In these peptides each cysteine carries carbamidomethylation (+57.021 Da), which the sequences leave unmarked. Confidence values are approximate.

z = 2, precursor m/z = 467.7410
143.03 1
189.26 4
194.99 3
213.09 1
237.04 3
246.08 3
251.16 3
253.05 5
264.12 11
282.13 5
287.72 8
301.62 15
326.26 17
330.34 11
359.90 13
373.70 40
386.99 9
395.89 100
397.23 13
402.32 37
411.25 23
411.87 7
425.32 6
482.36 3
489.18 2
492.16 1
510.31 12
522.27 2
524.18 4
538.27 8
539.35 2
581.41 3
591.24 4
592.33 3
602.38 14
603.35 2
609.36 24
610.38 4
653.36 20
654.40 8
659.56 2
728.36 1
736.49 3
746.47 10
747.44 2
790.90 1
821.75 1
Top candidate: SGHDIVHGL (confidence 0.99)
Chemical formula: C40H63N13O13 | Calculated monoisotopic mass: 933.4668 Da | Matched intensity: 71% | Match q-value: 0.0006 | From protein: Putative aminopeptidase YhfE (yhfE, O07603) | Protein positions: 303-311 | Observed mass: 933.467 Da
Labelled peaks: 189.26 = y2, 264.12 = b3-18, 282.13 = b3, 326.26 = y3, 373.70 = b7^2+, 386.99 = y7-18^2+, 395.89 = y7^2+, 397.23 = b4, 402.32 = b8^2+, 425.32 = y4, 482.36 = a5, 510.31 = b5, 538.27 = y5, 539.35 = y5 isotope, 581.41 = a6, 609.36 = b6, 610.38 = b6 isotope, 653.36 = y6, 654.40 = y6 isotope, 746.47 = b7, 747.44 = b7 isotope

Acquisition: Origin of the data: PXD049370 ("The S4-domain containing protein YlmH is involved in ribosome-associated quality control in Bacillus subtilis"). The biological material was derived from Bacillus subtilis subsp. subtilis str. 168. The study looks for new ribosome rescue factors in Bacillus subtilis and identifies YlmH as a ribosome-associated quality control factor. Proteomics of anti-FLAG pull-downs (YlmH-FLAG, other tagged proteins and an untagged control) confirmed that YlmH co-purifies with 50S ribosomal subunit proteins. Sample conditions: strain: 168; material: cells; medium: LB; extract: anti-FLAG affinity pull-down, in-gel tryptic digest. Digestion protease: trypsin. Instrument = Q Exactive Plus. Expect fragment mass errors of up to 0.5 m/z.